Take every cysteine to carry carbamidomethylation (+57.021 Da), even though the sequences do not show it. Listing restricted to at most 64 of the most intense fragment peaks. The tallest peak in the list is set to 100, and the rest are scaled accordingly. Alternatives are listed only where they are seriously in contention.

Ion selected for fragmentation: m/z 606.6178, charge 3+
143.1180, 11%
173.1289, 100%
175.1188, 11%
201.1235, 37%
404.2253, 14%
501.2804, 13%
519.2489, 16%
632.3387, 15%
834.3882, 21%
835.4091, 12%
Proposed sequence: SLEAFAM(ox)FASDLDAASR - 90%
Precursor mass error: +0.8 ppm
Share of listed intensity explained: 85%
Bond coverage: 6 of 16
Precursor neutral mass: 1816.832 Da
Order not fixed by the main ion series: S1-L2, E3-A9, S10-D11, A14-S16
Assignments:
a2 173.13
b2 201.12
y8 834.39
y5 519.25
y6 632.34
y4 404.23
y1 175.12

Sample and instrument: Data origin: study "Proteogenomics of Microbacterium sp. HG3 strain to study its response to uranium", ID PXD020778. Species sampled: Microbacterium sp. Sample conditions: strain: HG3. Protease for the digest: trypsin. MS instrument: Q Exactive HF.